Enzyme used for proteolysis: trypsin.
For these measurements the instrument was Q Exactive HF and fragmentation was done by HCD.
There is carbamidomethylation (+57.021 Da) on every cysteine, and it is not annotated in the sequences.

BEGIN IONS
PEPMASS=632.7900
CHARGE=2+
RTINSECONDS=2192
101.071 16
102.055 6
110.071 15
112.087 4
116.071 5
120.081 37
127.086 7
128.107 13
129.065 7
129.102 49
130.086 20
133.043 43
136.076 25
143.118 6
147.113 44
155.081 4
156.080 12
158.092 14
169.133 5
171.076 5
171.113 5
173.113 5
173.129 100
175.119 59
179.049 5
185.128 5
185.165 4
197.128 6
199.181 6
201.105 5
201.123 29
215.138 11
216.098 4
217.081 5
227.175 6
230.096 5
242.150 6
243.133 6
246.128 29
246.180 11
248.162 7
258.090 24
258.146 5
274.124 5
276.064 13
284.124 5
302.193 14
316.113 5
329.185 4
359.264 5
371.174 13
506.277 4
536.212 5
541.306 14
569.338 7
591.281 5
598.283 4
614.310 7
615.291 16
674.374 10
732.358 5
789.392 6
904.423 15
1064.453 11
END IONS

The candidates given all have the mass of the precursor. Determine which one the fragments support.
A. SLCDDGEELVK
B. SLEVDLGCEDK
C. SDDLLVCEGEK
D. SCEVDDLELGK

Candidate A, SLCDDGEELVK.

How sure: near certain, 99%
Peak labels: [(173.13, "a2"), (129.10, "y1-H2O"), (147.11, "y1"), (133.04, "Imm-C(cam)"), (201.12, "b2"), (130.09, "y1-NH3"), (904.42, "y8"), (246.18, "y2"), (1064.45, "y9"), (674.37, "y6"), (102.06, "Imm-E"), (789.39, "y7"), (359.26, "y3"), (316.11, "GEE internal")]